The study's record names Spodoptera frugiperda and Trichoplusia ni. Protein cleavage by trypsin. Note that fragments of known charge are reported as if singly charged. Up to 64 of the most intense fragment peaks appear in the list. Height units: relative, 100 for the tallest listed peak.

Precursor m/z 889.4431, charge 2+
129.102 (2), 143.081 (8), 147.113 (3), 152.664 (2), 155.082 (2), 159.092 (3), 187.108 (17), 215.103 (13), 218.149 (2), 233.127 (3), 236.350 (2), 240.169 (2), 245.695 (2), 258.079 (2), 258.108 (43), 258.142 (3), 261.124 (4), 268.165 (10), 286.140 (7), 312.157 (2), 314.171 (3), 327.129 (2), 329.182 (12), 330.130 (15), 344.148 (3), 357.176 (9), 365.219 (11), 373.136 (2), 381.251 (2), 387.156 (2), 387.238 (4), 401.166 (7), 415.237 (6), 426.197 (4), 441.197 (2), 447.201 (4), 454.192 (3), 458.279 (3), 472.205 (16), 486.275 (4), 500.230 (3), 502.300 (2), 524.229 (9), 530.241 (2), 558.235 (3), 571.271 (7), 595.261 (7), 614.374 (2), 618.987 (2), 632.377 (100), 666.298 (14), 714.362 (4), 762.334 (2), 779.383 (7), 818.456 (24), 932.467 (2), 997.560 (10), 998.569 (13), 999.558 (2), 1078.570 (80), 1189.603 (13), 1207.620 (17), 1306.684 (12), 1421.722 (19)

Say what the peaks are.
147.113 [y1]; 218.149 [y2]; 365.219 [y3]; 632.377 [y6]; 818.456 [y7]; 1078.570 [y9]; 1207.620 [y10]; 1306.684 [y11]; 1421.722 [y12]; 143.081 [b2]; 258.108 [b3]; 357.176 [b4]; 472.205 [b5]; 571.271 [b6]; 129.102 [y1-H2O]; 1189.603 [y10-H2O]; 454.192 [b5-H2O]; 329.182 [a4]; 155.082 [int PG]; 187.108 [int N[+0.9840]V-CO]; 215.103 [int N[+0.9840]V]; 233.127 [int PY-CO]; 261.124 [int PY]; 268.165 [int PGL]; 286.140 [int AN[+0.9840]V]; 314.171 [int VDV]; 330.130 [int N[+0.9840]VD]; 344.148 [int DVE]; 401.166 [int AN[+0.9840]VD]; 415.237 [int PGLF]; 441.197 [int DVEP]; 447.201 [int PYW]; 486.275 [int PGLFA]; 714.362 [int PYWPGL]; 159.092 [W immonium]

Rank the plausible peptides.
AAN[+0.9840]VDVEPYWPGLFAK
Assignment confidence: confident

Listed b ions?
b2, b3, b4, b5 and b6.